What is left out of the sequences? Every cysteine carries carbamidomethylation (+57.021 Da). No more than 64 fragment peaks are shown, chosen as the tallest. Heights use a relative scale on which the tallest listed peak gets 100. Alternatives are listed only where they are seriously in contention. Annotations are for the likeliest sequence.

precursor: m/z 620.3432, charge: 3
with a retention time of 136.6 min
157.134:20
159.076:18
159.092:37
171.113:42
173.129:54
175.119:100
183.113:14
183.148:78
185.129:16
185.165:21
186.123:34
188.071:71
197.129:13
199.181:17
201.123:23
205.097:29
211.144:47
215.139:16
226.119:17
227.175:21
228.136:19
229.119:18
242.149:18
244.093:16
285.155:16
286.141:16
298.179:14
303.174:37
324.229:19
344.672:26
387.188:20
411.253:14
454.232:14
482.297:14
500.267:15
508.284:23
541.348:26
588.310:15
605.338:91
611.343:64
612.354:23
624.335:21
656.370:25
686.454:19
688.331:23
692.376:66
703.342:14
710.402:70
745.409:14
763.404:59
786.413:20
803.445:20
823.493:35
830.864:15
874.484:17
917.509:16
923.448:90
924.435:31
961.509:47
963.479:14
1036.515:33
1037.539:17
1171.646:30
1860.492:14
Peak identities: 175.119 y1 +R | 508.284 y4 +GYL | 605.338 y5 +P | 303.174 y5^2 | 692.376 y6 +S | 763.404 y7 +A | 923.448 y8 +C | 1036.515 y9 +L | 211.144 b2 +PL | 324.229 b3 +I | 411.253 b4 +S | 482.297 b5 +A | 611.343 b6 +E | 710.402 b7 +V | 823.493 b8 +I | 588.310 y5-NH3 | 745.409 y7-H2O | 183.148 a2 | 159.076 internal SA | 173.129 internal IS-CO | 183.113 internal IS-H2O | 199.181 internal LI-CO | 201.123 internal IS | 227.175 internal LI | 229.119 internal EV | 387.188 internal SAEV
Call: PLISAEVILCASPGYLR
Confidence: high
Molecular formula: C84H139N21O24S
Theoretical neutral mass: 1858.0023 Da
Error: +3.0 ppm
Explained intensity: 55%
Cleavages seen: 13 of 16
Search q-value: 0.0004
Organism: Cupriavidus metallidurans
Neutral mass: 1858.008 Da

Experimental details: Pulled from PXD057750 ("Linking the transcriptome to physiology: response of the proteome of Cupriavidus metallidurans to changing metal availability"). In terms of species, the sample is from Cupriavidus metallidurans CH34. Protease used: trypsin. The instrument in this experiment was Orbitrap Exploris 480; ions were fragmented by HCD.